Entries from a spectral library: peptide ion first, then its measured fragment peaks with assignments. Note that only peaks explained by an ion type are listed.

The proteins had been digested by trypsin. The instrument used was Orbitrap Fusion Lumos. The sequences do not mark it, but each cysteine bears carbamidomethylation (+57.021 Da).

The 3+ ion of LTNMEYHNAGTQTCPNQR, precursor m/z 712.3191
<peaks>
158.091 11 y1-NH3+
175.118 44 y1+
187.143 28 a2+
197.129 7 b2-H2O+
215.138 18 b2+
243.107 8 internal NAG
303.176 9 y2+
340.161 9 internal PNQ
497.247 13 y4-NH3+
514.268 100 y4+
674.302 42 y5+
775.345 67 y6+
886.372 17 y7-NH3+
903.395 42 y7+
1004.443 12 y8+
1061.464 48 y9+
1132.503 26 y10+
1229.499 24 y11-NH3+
1246.544 85 y11+
1383.620 21 y12+
1546.682 16 y13+
</peaks>
Est. probability: 0.99

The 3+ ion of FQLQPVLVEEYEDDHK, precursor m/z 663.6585
<peaks>
169.133 34 internal PV-CO
185.165 14 internal VL-CO
197.128 37 internal PV
201.123 11 internal VE-CO
213.159 10 internal VL
229.119 11 internal VE
242.149 21 internal QL
258.123 19 b2-H2O+
259.106 23 b2-NH3+
266.160 15 y2-H2O+
276.134 78 b2+
284.171 45 y2+
310.212 32 internal PVL
389.218 25 b3+
399.199 15 y3+
409.279 11 internal PVLV
514.223 13 y4+
517.276 27 b4+
643.266 18 y5+
713.394 22 b6+
806.330 51 y6+
917.360 15 y7-H2O+
918.335 13 y7-NH3+
935.373 48 y7+
1046.398 39 y8-H2O+
1064.413 100 y8+
1145.466 11 y9-H2O+
1163.479 70 y9+
1258.549 11 y10-H2O+
1276.563 66 y10+
1472.680 87 y12+
</peaks>
Est. probability: 0.99

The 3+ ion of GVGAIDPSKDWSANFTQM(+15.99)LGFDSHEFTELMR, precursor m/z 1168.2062
<peaks>
157.095 10 b2+
175.119 15 y1+
214.118 33 b3+
257.160 30 a4+
261.124 8 internal M(+15.99)L
285.156 33 b4+
313.187 12 internal PSK
357.175 9 internal GAID
419.243 12 y3+
428.213 19 internal DPSK
548.287 10 y4+
575.271 8 y9++
614.289 8 internal PSKDW
649.330 12 y5+
701.319 12 internal PSKDWS
791.367 11 y13++
796.394 47 y6+
815.379 8 b16-NH3++
925.440 46 y7+
940.472 10 b10+
1062.496 38 y8+
1131.534 9 y9-H2O+
1149.523 100 y9+
1264.568 29 y10+
1398.655 22 b14+
1411.620 18 y11+
1412.634 19 y11+ isotope
1468.651 18 y12+
1469.649 76 b27-NH3++
1581.722 37 y13+
1664.774 24 b30++
</peaks>
Est. probability: 0.99

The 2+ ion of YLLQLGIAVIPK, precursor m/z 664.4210
<peaks>
129.102 13 y1-H2O+
136.076 70 imm. Y
147.113 15 y1+
226.155 13 y2-H2O+
242.150 44 internal GIA
244.166 88 y2+
249.160 100 a2+
277.155 78 b2+
284.197 9 internal LGI
341.220 33 internal GIAV
355.235 26 internal LLQ
357.251 18 y3+
390.239 12 b3+
518.297 8 b4+
527.356 9 y5+
697.464 40 y7+
810.550 48 y8+
921.579 15 y9-NH3+
938.602 19 y9+
1051.690 30 y10+
</peaks>
Est. probability: 0.99